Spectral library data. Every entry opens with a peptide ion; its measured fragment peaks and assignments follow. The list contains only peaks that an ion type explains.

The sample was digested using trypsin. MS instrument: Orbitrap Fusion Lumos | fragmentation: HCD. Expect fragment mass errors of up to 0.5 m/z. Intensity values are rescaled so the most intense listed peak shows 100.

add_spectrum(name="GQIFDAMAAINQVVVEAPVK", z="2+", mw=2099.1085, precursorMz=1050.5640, peakList=[(1470.02,33,"y14 M+1"),(1469.01,52,"y14"),(1338.86,68,"y13 M+1"),(1337.79,92,"y13"),(1266.88,79,"y12"),(1196.75,41,"y11 M+1"),(1195.73,53,"y11"),(1115.63,51,"b11-H2O M+1"),(1114.55,100,"b11-H2O"),(1083.65,45,"y10 M+1"),(1082.65,79,"y10"),(905.46,42,"b9"),(741.49,65,"y7"),(669.54,55,"y13(2+)"),(642.34,73,"y6"),(632.48,35,"b6"),(598.34,32,"y11(2+)"),(543.23,33,"y5 or b5-H2O"),(414.31,60,"y4"),(343.25,66,"y3"),(299.10,45,"b3"),(186.20,62,"b2")])
Probability correct: 99%

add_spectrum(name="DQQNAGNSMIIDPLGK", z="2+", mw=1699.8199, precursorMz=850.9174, peakList=[(1330.75,15,"y13 M+1"),(1329.76,15,"y13"),(1312.65,5,"y13-NH3"),(1216.70,12,"y12 M+1"),(1215.73,15,"y12"),(1145.65,22,"y11 M+1"),(1144.66,31,"y11"),(1088.66,7,"y10 M+1"),(1087.59,9,"y10"),(974.59,9,"y9 M+1"),(973.62,15,"y9"),(929.40,5,"b9-NH3"),(887.54,6,"y8 M+1"),(886.56,10,"y8"),(815.41,5,"b8"),(798.37,5,"b8-NH3"),(756.52,8,"y7 M+1"),(755.55,16,"y7"),(711.45,5,"b7-NH3"),(643.40,9,"y6 M+1"),(642.46,26,"y6"),(599.41,8,"y12-H2O(2+)"),(558.24,8,"b5 M+1"),(557.27,21,"b5"),(540.34,7,"b5-NH3"),(530.40,11,"y5 M+1"),(529.35,41,"y5"),(511.37,6,"y5-H2O"),(486.24,10,"b4"),(469.22,10,"b4-NH3"),(468.24,5,"b4-H2O"),(415.31,22,"y4 M+1"),(414.33,100,"y4"),(396.28,5,"y4-H2O"),(372.15,12,"b3"),(354.23,8,"b3-H2O"),(317.29,6,"y3"),(244.12,23,"b2"),(227.09,9,"b2-NH3"),(226.12,7,"b2-H2O"),(204.15,20,"y2"),(186.16,5,"y2-H2O")])
Probability correct: 99%

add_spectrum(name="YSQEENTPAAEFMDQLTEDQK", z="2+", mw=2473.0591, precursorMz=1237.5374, peakList=[(1723.75,26,"y15 or b15-H2O"),(1623.81,100,"y14 M+1"),(1622.89,95,"y14"),(1454.74,27,"y12"),(1383.71,33,"y11"),(1254.60,21,"y10"),(1202.54,16,"b11-H2O"),(1107.60,20,"y9"),(1003.50,18,"b9-NH3"),(976.47,31,"y8"),(861.40,22,"y7"),(853.31,17,"b7 M+1"),(852.36,40,"b7"),(733.34,26,"b6-H2O or y6"),(637.26,19,"b5"),(620.30,45,"y5"),(390.24,20,"y3"),(258.10,18,"y2-NH3")])
Probability correct: 99%

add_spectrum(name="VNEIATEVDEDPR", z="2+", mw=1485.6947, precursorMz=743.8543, peakList=[(1274.72,4,"y11 M+1"),(1273.66,9,"y11"),(1255.65,2,"y11-H2O"),(1145.62,9,"y10 M+1"),(1144.60,14,"y10"),(1032.51,21,"y9 M+1"),(1031.54,47,"y9"),(1013.53,4,"y9-H2O"),(961.42,8,"y8 M+1"),(960.45,26,"y8"),(942.50,2,"y8-H2O"),(860.50,3,"y7 M+1"),(859.48,10,"y7"),(731.33,3,"y6 M+1"),(730.41,9,"y6"),(631.22,7,"y5"),(516.31,7,"y4"),(456.24,5,"b4"),(439.20,4,"b4-NH3"),(428.31,6,"a4"),(369.17,2,"y3-H2O"),(343.18,34,"b3"),(326.20,8,"b3-NH3"),(315.13,4,"a3"),(272.25,100,"y2"),(255.13,3,"y2-NH3"),(214.06,22,"b2"),(197.14,5,"b2-NH3"),(186.15,2,"a2"),(175.14,4,"y1")])
Probability correct: 99%